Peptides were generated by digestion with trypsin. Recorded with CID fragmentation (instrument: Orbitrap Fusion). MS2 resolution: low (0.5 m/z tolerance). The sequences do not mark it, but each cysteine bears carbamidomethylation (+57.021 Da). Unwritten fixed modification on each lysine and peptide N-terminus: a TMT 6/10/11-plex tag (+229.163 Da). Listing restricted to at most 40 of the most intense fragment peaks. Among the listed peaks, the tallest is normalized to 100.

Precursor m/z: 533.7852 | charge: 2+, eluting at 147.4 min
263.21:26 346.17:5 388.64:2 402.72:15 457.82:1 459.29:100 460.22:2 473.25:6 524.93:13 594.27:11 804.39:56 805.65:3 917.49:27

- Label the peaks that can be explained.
  y2 +LM at 263.21, y4 +PI at 473.25, b3 +GCF at 594.27, b4++ +P at 346.17, b5 +I at 804.39, b6 +L at 917.49, p-H2O++ at 524.93

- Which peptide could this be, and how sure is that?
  {"GCFPILM": 0.98}